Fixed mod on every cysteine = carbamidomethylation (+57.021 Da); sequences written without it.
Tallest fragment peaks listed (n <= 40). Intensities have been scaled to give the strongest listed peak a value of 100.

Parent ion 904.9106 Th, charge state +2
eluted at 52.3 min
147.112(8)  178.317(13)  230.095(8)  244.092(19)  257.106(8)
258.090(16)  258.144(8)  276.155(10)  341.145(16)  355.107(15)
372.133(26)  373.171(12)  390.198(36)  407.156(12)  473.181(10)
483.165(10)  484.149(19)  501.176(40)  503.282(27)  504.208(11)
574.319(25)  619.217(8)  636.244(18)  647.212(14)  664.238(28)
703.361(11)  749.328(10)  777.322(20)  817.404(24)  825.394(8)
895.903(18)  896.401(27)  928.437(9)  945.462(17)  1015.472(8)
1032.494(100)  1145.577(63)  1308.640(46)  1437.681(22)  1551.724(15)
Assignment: CPNEYLSQNEALNEK
Conf.: 0.99
Modified residues: only the fixed ones; Chemical formula: C75H117N21O29S; Monoisotopic mass: 1807.8047 Da; Precursor error: +1.1 ppm; Share of listed intensity explained: 95%
Peak identities: 1032.494 [y9]; 1145.577 [y10]; 1308.640 [y11]; 501.176 [b4]; 390.198 [y3]; 664.238 [b5]; 896.401 [parent-17^2]; 503.282 [y4]; 372.133 [b3]; 574.319 [y5]; 817.404 [y7]; 1437.681 [y12]; 777.322 [b6]; 484.149 [b4-17]; 244.092 [internal NE]; 895.903 [parent-18^2]; 636.244 [a5]; 945.462 [y8]; 258.090 [b2]; 341.145 [internal PNE]; 1551.724 [y13]; 355.107 [b3-17]; 647.212 [b5-17]; 407.156 [internal NEY]; 373.171 [y3-17]; 703.361 [y6]; 504.208 [internal PNEY]; 749.328 [a6]; 276.155 [y2]; 473.181 [a4]; 483.165 [b4-18]; 928.437 [y8-17]; 147.112 [y1]; 230.095 [a2]; 258.144 [y2-18]; 1015.472 [y9-17]

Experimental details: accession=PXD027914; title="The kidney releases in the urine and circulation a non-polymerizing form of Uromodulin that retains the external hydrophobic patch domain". Recorded for this sample: organism: Homo sapiens; method: Orbitrap Fusion Lumos, trypsin digest, EThcD. Digest: trypsin. Ions fragmented via HCD.